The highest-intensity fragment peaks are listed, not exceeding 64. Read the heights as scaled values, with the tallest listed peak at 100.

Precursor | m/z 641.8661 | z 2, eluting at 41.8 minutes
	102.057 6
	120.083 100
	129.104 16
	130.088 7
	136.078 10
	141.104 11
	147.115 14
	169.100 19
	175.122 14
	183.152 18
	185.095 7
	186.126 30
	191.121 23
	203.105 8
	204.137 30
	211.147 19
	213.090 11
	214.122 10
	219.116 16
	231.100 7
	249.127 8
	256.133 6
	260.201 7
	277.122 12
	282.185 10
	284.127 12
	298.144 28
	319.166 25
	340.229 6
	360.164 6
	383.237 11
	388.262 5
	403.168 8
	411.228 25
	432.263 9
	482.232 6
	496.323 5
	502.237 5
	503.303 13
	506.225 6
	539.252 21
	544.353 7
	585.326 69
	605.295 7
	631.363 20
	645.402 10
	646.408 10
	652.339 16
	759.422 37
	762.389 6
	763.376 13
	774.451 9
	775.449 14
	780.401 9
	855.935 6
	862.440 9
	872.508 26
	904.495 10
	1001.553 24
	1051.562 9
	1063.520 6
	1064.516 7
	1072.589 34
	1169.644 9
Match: LPAEIQQASGIR, probability 99%
Precursor mass error: +10.6 ppm
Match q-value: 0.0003
Source protein: Hydrolase (BTBSAS_300013, A0A1D2KFI1)
Organism: Brochothrix thermosphacta
Assigned peaks: 102.06: imm E, 175.12: y1, 183.15: a2, 211.15: b2, 282.19: b3, 298.14: int PAE, 383.24: a4, 411.23: b4, 432.26: y4, 503.30: y5, 585.33: y11++, 631.36: y6, 759.42: y7, 872.51: y8, 1001.55: y9, 1072.59: y10, 1169.64: y11

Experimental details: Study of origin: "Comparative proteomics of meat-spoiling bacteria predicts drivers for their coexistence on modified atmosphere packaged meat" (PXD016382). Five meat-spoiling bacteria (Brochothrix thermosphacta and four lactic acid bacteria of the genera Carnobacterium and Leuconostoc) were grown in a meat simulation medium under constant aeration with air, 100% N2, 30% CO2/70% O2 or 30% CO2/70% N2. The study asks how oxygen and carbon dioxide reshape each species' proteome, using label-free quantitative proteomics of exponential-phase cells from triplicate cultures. Recorded for this sample: material: bacterial cells; medium: meat simulation medium; time: exponential growth phase. Digestion of the proteins employed trypsin. Spectra were recorded on Q Exactive HF-X using HCD fragmentation.